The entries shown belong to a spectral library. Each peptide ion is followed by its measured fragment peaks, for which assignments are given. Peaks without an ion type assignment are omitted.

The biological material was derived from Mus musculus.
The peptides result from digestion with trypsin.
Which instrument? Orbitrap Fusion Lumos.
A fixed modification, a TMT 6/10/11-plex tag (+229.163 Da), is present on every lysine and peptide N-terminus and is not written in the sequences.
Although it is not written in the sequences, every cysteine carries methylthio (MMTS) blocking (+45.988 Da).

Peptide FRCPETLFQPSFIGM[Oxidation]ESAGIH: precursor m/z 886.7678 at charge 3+
101.071 7 immonium Q
110.071 100 immonium H
120.081 51 immonium F
167.081 8 PS-H2O internal
185.092 9 PS internal
230.170 36 intact tag
267.173 7 b2²⁺
314.150 9 PSF-H2O internal
332.160 13 PSF internal
454.719 13 b5²⁺
505.243 26 b6²⁺
561.785 28 b7²⁺
635.319 39 b8²⁺
665.310 7 b3-NH3
699.348 70 b9²⁺
782.385 12 b11-H2O²⁺
782.885 16 b11-H2O²⁺ isotope
791.390 27 b11²⁺
855.919 9 b12-H2O²⁺
856.419 12 b12-NH3²⁺
864.925 21 b12²⁺
908.430 8 b5
921.466 8 b13²⁺
921.966 14 b13²⁺ isotope
949.977 10 b14²⁺
950.478 17 b14²⁺ isotope
992.454 10 b6-NH3
1009.476 15 b6
1094.566 22 a7
1122.561 19 b7
1241.633 25 a8
1252.602 8 b8-NH3
1269.629 26 b8
1369.691 25 a9
1397.686 35 b9
Confidence: 0.98

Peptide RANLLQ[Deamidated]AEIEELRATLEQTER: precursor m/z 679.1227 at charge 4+
102.055 25 immonium E
175.119 47 y1
230.170 71 intact tag
399.263 28 b5²⁺
463.784 54 b6²⁺
499.302 33 b7²⁺
533.267 27 y4
554.325 29 b3-NH3
563.824 79 b8²⁺
608.835 100 y10²⁺
620.367 21 b9²⁺
667.408 25 b4-NH3
673.359 31 y11²⁺
674.867 31 prec-NH3⁴⁺
675.119 26 prec-NH3⁴⁺ isotope
684.887 33 b10²⁺
727.740 21 b17³⁺
728.074 43 b17³⁺ isotope
737.878 35 y12²⁺
749.409 50 b11²⁺
749.908 53 b11²⁺ isotope
794.420 55 y13²⁺
858.940 33 y14²⁺
894.459 62 y15²⁺
947.477 36 y8
958.980 52 y16²⁺
959.481 76 y16²⁺ isotope
Confidence: 0.95

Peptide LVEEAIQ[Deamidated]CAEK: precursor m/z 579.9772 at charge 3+
102.055 11 immonium E
201.086 3 EA internal
230.170 16 intact tag
243.134 3 IQ[Deamidated] internal
343.254 8 b1
376.275 37 y1
442.322 7 b2
487.307 6 y2-H2O
505.318 38 y2
571.365 14 b3
576.355 27 y3
672.413 4 a4
700.407 51 b4
707.342 2 y4-H2O
725.352 38 y4
743.449 8 a5
753.434 3 b5-H2O
771.444 100 b5
836.384 7 y5-H2O
854.394 20 y5
884.528 20 b6
1013.570 14 b7
Confidence: 0.99